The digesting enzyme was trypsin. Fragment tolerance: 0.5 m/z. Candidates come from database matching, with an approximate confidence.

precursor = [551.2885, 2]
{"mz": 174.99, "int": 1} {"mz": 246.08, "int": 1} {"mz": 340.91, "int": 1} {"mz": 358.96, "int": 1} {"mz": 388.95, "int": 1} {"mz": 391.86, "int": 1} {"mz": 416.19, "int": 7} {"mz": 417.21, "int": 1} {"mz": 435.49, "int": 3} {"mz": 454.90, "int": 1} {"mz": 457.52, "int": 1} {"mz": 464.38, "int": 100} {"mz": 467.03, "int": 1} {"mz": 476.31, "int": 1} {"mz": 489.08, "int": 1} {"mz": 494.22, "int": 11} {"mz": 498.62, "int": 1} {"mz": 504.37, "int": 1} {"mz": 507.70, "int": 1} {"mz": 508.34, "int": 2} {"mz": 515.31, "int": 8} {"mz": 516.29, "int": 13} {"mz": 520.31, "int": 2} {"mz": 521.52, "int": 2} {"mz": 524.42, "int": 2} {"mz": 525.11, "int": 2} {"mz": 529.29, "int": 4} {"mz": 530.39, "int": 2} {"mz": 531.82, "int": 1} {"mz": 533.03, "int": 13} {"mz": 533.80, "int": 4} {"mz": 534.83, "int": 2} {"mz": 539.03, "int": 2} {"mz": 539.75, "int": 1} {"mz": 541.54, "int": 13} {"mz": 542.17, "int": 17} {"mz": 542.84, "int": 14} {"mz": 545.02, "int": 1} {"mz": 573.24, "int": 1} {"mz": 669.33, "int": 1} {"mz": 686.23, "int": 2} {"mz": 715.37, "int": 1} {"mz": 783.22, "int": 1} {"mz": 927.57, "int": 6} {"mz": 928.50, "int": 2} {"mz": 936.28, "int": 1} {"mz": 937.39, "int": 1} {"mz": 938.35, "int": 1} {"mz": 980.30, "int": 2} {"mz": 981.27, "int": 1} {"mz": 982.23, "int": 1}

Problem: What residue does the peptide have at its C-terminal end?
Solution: R (arginine).

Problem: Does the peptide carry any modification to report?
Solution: No modification to report.

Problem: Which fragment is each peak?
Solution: 416.19 y4, 529.29 y5 +L, 464.38 y8(2+) +PDW, 686.23 b6, 542.17 parent-H2O(2+), 417.21 y4 M+1

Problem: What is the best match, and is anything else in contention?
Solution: SSPDWLGLAR 0.99